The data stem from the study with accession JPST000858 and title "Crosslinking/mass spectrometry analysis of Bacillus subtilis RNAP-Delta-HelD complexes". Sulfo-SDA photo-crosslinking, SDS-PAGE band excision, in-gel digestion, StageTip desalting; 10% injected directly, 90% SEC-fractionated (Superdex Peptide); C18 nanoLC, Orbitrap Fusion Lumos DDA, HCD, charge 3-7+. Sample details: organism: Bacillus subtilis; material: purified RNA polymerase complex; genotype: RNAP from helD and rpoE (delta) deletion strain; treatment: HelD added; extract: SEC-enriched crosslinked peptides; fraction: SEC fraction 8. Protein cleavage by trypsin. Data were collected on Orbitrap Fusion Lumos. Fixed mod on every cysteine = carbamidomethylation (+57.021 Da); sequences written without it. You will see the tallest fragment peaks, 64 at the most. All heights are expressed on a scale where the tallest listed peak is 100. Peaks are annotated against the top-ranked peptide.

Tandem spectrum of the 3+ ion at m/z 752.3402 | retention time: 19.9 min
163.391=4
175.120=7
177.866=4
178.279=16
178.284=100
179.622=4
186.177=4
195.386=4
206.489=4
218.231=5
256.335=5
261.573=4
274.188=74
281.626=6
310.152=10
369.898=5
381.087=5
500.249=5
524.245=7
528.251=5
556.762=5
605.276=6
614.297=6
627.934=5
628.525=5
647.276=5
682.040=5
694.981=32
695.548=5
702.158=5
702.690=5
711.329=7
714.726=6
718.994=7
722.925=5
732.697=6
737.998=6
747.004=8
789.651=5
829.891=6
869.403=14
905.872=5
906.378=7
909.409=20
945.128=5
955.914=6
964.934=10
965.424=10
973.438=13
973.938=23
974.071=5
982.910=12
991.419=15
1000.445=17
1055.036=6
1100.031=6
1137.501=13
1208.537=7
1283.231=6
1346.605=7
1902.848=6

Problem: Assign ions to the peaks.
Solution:
| m/z | ion |
|---|---|
| 175.12 | y1 +R |
| 274.19 | y2 +V |
| 869.40 | y7 |
| 1000.45 | y8 +M |
| 1137.50 | y9 +H |
| 1208.54 | y10 +A |
| 909.41 | y15^2+ |
| 973.44 | y16^2+ +Q |
| 694.98 | y17^3+ +H |
| 310.15 | b3 +TAH |
| 711.33 | b6 +QCI |
| 524.25 | b9^2+ +QAH |
| 991.42 | b17^2+ |
| 982.91 | b17-NH3^2+ |
| 973.94 | y16^2+ iso1 |

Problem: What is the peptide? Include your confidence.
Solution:
1. TAHQCIQAHAHMSEYTDVR: 0.99